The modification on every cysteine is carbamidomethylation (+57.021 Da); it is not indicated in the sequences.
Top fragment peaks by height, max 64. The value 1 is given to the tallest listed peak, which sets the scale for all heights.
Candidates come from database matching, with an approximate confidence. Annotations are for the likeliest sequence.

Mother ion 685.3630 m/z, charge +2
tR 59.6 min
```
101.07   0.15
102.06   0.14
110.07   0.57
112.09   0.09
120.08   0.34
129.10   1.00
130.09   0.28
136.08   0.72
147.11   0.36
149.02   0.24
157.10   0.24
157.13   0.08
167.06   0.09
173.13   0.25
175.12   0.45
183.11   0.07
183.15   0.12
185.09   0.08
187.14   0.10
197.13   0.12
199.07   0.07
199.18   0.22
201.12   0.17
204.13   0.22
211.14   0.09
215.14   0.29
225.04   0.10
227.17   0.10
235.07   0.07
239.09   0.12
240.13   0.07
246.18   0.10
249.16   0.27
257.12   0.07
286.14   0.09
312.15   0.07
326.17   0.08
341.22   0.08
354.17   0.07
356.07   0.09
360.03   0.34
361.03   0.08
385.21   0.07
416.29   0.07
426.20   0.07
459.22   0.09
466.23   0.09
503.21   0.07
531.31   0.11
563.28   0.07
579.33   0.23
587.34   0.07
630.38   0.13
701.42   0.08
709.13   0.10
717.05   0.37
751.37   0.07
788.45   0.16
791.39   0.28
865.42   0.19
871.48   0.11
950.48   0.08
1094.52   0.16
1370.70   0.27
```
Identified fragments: y1 +K (147.11), y2 +G (204.13), y4 +FN(+0.98) (466.23), y7 +PID (791.39), b2 +LI (227.17), b5 +SQH (579.33), y1-H2O (129.10), y1-NH3 (130.09), a2 (199.18), int. PID (326.17), Imm-Q (101.07), Imm-H (110.07), Imm-F (120.08)
Call: LISQHPIDFN(+0.98)GK
How sure: 40%

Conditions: The sample was prepared from Schistosoma mansoni. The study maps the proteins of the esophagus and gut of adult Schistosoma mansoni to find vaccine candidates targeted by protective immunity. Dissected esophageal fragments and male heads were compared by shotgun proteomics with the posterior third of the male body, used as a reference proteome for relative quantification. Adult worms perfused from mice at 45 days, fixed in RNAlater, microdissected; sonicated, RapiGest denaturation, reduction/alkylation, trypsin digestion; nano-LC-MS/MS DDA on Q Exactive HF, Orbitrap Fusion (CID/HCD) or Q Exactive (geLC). Conditions of this sample: material: male posterior third (back end); time: adult, 45 days after mouse infection; sex: male. Digestion enzyme: trypsin.